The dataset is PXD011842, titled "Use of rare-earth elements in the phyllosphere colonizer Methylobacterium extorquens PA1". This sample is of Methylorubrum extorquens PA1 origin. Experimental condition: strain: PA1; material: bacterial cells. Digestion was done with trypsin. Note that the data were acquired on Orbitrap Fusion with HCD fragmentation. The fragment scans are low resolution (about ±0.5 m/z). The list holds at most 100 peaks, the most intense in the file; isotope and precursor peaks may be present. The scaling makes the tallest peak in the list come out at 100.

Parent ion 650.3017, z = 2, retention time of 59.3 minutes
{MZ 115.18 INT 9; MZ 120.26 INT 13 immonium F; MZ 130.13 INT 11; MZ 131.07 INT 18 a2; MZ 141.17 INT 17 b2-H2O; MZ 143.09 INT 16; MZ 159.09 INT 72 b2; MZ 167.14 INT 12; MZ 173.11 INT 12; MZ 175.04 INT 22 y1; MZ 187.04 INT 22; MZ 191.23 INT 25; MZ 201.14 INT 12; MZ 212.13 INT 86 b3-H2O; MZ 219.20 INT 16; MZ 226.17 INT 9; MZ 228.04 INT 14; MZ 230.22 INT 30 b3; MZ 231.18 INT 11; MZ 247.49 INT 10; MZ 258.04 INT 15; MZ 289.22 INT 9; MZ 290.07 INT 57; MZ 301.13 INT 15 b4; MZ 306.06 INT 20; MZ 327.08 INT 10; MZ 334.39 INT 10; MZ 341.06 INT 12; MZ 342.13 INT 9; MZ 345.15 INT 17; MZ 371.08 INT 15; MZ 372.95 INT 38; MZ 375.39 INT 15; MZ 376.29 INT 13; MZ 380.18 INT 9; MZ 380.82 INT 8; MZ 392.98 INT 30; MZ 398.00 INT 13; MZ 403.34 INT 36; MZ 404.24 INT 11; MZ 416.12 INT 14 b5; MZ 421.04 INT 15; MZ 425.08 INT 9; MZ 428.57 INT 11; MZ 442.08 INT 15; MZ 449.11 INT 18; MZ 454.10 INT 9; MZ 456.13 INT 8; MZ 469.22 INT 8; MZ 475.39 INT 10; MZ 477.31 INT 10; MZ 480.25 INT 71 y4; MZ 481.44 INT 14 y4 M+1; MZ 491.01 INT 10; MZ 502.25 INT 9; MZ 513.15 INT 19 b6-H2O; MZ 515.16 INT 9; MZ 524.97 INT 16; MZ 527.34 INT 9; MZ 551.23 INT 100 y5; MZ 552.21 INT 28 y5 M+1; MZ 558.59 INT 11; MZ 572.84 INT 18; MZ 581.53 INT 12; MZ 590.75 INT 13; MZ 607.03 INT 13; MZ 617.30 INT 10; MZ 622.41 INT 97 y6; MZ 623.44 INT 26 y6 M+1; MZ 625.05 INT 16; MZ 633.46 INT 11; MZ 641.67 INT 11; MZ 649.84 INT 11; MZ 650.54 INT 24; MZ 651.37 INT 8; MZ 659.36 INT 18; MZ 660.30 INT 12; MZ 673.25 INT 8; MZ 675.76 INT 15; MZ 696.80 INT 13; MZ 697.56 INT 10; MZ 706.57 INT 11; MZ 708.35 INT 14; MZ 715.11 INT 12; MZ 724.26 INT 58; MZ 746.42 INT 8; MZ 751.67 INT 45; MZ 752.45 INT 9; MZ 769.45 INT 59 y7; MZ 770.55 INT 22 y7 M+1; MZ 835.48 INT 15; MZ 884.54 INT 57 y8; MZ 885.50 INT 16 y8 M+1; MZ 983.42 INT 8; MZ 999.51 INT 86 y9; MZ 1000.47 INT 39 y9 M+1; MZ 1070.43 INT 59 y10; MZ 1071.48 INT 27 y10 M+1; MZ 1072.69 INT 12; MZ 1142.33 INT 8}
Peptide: ASAADDFAASFAR
ID confidence: very high
Modifications: none
Molecular formula: C56H82N16O20
Monoisotopic mass: 1298.5891 Da
Intensity explained: 47%
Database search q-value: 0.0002